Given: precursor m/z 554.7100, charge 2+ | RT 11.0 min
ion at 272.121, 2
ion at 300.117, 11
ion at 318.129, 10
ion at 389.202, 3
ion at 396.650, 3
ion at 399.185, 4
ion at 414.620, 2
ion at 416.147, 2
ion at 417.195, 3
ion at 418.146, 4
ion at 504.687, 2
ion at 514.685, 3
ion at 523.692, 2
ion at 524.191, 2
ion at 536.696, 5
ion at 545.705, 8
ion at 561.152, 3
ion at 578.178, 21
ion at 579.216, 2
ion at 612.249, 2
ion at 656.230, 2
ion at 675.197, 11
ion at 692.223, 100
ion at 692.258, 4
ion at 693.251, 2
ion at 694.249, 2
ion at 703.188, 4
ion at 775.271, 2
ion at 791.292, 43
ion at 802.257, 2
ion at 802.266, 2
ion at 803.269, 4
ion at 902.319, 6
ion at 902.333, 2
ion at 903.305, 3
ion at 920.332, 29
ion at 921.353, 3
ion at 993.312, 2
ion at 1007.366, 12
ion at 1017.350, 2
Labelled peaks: 418.146: y2; 578.178: y3; 692.223: y4; 791.292: y5; 920.332: y6; 1007.366: y7; 318.129: b3; 417.195: b4; 561.152: y3-NH3; 675.197: y4-NH3; 902.319: y6-H2O; 903.305: y6-NH3; 300.117: b3-H2O; 399.185: b4-H2O; 389.202: a4; 545.705: precursor-H2O^2
Candidates, best first: {"TSEVNC(+57.02)Y(+79.97)R": "confident, 99%"}
Calculated monoisotopic mass: 1107.4056 Da; Intensity explained: 82%; Protein: CCHC-type zinc finger nucleic acid binding protein (CNBP, P62633); Residues: 153-160; Organism: Homo sapiens

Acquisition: The sample comes from Homo sapiens. Sample details: strain: HEK293T; material: cell lysate; extract: TiO2 phosphopeptide enrichment. Digestion was done with trypsin.